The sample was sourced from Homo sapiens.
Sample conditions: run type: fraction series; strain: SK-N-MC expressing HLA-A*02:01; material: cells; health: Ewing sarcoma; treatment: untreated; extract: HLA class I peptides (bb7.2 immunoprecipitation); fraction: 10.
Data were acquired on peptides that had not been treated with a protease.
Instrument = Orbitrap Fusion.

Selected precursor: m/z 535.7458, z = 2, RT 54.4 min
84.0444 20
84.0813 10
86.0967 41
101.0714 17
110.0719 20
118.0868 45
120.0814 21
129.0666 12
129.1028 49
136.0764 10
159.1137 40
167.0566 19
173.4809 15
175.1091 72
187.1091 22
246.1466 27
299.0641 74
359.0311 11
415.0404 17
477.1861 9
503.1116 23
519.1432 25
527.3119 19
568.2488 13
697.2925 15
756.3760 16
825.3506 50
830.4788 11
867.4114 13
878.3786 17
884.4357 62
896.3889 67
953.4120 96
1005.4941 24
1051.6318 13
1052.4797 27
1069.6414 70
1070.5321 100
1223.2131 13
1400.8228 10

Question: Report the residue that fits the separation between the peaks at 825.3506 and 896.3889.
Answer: It works out to 71.0383, which fits alanine (A) (residue mass 71.0371).

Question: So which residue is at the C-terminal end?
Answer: Valine, i.e. V.

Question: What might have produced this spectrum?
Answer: VSFSM[Oxidation]EQAGV - almost certain

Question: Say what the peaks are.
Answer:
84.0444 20 imm. E-H2O
84.0813 10 none
86.0967 41 none
101.0714 17 imm. Q
110.0719 20 none
118.0868 45 y1
120.0814 21 imm. F
129.0666 12 none
129.1028 49 none
136.0764 10 none
159.1137 40 a2
167.0566 19 none
173.4809 15 none
175.1091 72 y2
187.1091 22 b2
246.1466 27 y3
299.0641 74 none
359.0311 11 none
415.0404 17 none
477.1861 9 none
503.1116 23 none
519.1432 25 none
527.3119 19 none
568.2488 13 b5
697.2925 15 b6
756.3760 16 none
825.3506 50 b7
830.4788 11 none
867.4114 13 none
878.3786 17 b8-H2O
884.4357 62 none
896.3889 67 b8
953.4120 96 b9
1005.4941 24 none
1051.6318 13 none
1052.4797 27 none
1069.6414 70 none
1070.5321 100 none
1223.2131 13 none
1400.8228 10 none

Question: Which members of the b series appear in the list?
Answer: b2, b5, b6, b7, b8 and b9.

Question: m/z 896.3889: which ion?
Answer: The peak at m/z 896.3889 is b8: the first 8 residues (VSFSMEQA), charge 1+.

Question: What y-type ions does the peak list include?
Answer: y1, y2 and y3.

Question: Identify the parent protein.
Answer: Serine/threonine-protein kinase SIK3 (SIK3, Q9Y2K2), residues 1312 to 1321.